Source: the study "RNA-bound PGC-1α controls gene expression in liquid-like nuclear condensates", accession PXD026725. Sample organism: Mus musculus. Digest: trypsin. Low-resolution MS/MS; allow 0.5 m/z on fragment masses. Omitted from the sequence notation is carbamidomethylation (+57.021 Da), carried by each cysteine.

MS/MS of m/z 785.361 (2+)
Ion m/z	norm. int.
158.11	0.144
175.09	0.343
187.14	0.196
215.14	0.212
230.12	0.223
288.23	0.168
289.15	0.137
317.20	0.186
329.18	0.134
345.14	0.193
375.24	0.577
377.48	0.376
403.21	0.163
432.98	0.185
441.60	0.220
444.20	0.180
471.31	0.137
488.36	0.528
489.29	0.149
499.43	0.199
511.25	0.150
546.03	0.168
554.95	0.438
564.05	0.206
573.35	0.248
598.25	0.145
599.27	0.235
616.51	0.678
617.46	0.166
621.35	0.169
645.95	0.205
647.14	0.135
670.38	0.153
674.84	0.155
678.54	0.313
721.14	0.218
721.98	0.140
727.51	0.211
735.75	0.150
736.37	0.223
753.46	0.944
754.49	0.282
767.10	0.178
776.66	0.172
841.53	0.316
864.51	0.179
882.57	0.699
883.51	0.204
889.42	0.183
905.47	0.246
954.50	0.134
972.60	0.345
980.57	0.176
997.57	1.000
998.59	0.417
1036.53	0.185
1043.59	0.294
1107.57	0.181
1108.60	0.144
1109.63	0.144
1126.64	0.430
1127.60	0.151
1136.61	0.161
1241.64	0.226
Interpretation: EEADHQVDVSDGIR
Chance of being right: 60%
Fragment matches:
175.09 y1
721.14 y13++
345.14 y3
1107.57 y10-H2O
776.66 parent-H2O++
288.23 y2
1108.60 y10-H2O isotope
158.11 y1-NH3